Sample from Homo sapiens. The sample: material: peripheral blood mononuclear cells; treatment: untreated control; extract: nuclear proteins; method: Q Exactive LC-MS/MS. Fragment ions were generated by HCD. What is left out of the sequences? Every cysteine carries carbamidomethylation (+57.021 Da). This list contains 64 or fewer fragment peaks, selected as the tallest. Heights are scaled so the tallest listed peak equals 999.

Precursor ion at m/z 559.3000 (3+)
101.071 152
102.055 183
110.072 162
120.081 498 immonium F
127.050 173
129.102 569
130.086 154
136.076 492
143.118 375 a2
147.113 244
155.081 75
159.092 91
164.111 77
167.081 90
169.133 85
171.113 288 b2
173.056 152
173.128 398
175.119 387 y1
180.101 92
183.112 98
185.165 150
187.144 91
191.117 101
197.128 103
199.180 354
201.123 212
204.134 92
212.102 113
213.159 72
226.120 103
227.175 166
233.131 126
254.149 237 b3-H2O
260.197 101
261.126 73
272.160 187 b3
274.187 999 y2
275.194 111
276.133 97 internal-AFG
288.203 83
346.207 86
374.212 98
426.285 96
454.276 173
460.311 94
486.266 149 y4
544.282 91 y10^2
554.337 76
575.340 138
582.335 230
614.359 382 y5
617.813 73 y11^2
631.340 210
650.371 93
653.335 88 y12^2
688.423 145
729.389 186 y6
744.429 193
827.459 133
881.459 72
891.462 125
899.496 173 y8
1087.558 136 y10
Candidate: VATVAFGMGIDKPDVR, probability 99%
Formula: C74H122N20O22S
Calculated mass: 1674.8763 Da
Intensity explained: 37%
Bond coverage: 11 of 15
Source protein: ATP-dependent DNA helicase Q1 (RECQL, P46063)
Position in protein: 369-384
Taxon: Homo sapiens
Residues the ladder does not order: V1-A2, G7-M8, G9-I10, P13-D14